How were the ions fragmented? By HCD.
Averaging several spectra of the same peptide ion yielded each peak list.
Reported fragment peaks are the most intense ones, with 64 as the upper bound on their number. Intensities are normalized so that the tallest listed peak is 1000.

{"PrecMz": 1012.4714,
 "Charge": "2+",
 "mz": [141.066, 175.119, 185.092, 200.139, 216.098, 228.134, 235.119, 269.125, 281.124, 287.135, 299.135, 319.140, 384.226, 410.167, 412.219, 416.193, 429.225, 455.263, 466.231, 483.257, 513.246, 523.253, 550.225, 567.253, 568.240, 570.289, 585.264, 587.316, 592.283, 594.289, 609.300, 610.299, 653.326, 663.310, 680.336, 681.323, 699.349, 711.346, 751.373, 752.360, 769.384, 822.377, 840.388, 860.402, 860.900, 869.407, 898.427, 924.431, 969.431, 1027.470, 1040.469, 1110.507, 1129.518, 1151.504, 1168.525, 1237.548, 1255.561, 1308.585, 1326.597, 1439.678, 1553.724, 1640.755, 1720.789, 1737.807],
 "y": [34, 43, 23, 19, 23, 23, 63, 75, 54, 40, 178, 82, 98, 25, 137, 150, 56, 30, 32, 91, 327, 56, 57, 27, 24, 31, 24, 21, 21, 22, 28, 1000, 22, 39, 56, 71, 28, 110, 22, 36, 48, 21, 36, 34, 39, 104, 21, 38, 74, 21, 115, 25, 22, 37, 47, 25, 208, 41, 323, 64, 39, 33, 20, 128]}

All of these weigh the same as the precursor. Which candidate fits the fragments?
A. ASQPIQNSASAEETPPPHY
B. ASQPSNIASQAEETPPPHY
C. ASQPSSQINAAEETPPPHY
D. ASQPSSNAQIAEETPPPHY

(B)
b and y ion matches: 12 for A, 19 for B, 13 for C and 13 for D.

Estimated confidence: 0.99
Explained peaks:
610.299: y5
513.246: y4
1326.597: y12
1255.561: y11
299.135: int. PSN
416.193: y3
412.219: int. PSNI
1737.807: y16
1040.469: y9
711.346: y6
869.407: y16++
483.257: int. PSNIA
319.140: y2
269.125: b3-H2O
969.431: y8
681.323: b7-NH3
1439.678: y13
235.119: int. PH
429.225: int. PPPH
680.336: b7-H2O
281.124: int. PSN-H2O
769.384: b8
1168.525: y10
1308.585: y12-H2O
287.135: b3
860.900: y16-NH3++
1553.724: y14
924.431: y17-H2O++
1151.504: y10-NH3
840.388: y7
752.360: b8-NH3
141.066: b2-H2O
860.402: y16-H2O++
1640.755: y15
570.289: int. PSNIAS
567.253: b6-H2O
1237.548: y11-H2O
568.240: b6-NH3
585.264: b6
216.098: int. SQ
228.134: int. NI
185.092: int. PS
751.373: b8-H2O
822.377: y7-H2O
1720.789: y16-NH3
200.139: int. NI-CO